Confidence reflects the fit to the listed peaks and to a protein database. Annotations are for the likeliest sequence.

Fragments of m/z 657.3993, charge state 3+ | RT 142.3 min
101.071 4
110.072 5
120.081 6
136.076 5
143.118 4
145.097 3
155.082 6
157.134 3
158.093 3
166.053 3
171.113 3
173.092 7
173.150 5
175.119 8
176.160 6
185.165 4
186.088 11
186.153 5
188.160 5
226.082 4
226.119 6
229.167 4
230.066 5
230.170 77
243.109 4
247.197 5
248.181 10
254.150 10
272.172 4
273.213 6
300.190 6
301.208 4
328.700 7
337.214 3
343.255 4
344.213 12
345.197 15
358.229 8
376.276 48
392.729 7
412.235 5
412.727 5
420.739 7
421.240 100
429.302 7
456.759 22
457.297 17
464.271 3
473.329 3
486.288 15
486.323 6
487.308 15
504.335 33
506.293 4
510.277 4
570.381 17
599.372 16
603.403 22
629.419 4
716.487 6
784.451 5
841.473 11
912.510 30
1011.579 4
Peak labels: 376.276 [y1 +K[TMT6plex]], 504.335 [y2 +Q], 603.403 [y3 +V], 716.487 [y4 +L], 358.229 [b1 +[TMT6plex]-Q], 486.288 [b2 +Q], 599.372 [b3 +L], 784.451 [b5 +GQ], 841.473 [b6 +G], 912.510 [b7 +A], 1011.579 [b8 +V], 486.323 [y2-18], 487.308 [y2-17], 243.109 [int GQG], 101.071 [immonium Q], 230.170 [intact tag]
Best candidate: [TMT6plex]-QQLGQGAVATALVQK[TMT6plex], 99%
Mods: a TMT 6/10/11-plex tag on the N-terminus and a TMT 6/10/11-plex tag on K15
Molecular formula: C81[13C]8H154N22[15N]2O25
Error: +1.8 ppm
Cleavages seen: 11 of 14
Order not fixed by the main ion series: G4-Q5, A9-A11

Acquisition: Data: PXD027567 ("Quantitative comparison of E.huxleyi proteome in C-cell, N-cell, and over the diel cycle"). This one is from Emiliania huxleyi. Digestion protease: trypsin. Instrument: Q Exactive HF; fragmentation: HCD.